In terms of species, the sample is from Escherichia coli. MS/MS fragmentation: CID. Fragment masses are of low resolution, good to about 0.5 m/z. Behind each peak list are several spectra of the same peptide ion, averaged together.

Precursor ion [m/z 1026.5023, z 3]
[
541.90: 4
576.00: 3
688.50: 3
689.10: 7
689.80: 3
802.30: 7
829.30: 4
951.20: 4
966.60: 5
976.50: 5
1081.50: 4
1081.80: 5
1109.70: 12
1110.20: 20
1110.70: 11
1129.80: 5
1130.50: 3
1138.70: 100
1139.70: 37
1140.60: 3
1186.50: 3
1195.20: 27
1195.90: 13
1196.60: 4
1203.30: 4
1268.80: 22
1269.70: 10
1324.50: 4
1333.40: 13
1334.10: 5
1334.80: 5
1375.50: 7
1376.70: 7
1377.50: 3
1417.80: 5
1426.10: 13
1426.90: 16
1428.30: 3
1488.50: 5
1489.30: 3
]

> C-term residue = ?
K = lysine.

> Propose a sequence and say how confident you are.
  IIGEEFIGGDDC[Carbamidomethyl]ALVLGDNIFYGHDLPK 99%

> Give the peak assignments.
689.10 -> b_6+; 802.30 -> b_7+; 829.30 -> y_7+; 951.20 -> y_26+++; 966.60 -> y_17++; 976.50 -> y_8+; 1081.50 -> y_19++; 1110.20 -> y_20++; 1138.70 -> y_21++; 1195.20 -> y_22++; 1203.30 -> y_10+; 1268.80 -> y_23++; 1333.40 -> y_24++; 1375.50 -> y_12+; 1426.10 -> y_26++; 1488.50 -> y_13+; 1489.30 -> y_13+ isotope

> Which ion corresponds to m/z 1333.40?
The ion y_24++ gives the peak at m/z 1333.40; it corresponds to the last 24 residues (EFIGGDDCALVLGDNIFYGHDLPK), charge 2+.

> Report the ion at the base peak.
What appears at m/z 1138.70 is y_21++, namely the last 21 residues (GGDDCALVLGDNIFYGHDLPK), charge 2+.

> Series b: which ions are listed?
b6 and b7.

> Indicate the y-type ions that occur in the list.
y7, y8, y10, y12, y13, y17, y19, y20, y21, y22, y23, y24 and y26.